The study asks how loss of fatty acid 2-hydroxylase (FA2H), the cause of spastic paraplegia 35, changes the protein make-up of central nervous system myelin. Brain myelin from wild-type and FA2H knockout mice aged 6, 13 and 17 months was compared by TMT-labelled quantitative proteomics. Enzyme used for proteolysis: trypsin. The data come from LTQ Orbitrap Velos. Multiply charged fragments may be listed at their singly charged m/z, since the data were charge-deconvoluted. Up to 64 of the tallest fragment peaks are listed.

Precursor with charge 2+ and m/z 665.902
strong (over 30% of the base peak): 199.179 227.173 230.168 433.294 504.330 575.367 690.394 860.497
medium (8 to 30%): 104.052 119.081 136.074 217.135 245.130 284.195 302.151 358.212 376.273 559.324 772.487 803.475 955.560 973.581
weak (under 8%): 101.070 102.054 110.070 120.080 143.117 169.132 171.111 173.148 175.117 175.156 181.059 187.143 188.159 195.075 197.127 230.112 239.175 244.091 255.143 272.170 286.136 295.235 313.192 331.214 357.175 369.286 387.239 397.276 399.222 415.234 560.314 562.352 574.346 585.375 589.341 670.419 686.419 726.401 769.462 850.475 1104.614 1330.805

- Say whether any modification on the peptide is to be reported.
  Yes, modified as follows: a TMT 6/10/11-plex tag on K11.

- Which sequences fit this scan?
  ILMLGLDAAGK(tmt) (firm)

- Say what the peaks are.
  227.173,b_2
199.179,a_2
230.168,cleaved tag
433.294,y_2
575.367,y_4
860.497,y_7
690.394,y_5
504.330,y_3
217.135,int LM-CO
376.273,y_1
245.130,int LM
104.052,imm M
302.151,int MLG
284.195,int LGL
803.475,y_6
973.581,y_8
358.212,b_3
143.117,int LG-CO
286.136,int GLD
171.111,int LG
1104.614,y_9
415.234,int LMLG
399.222,int LGLD
357.175,int GLDA

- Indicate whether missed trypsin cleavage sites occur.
  No site was missed.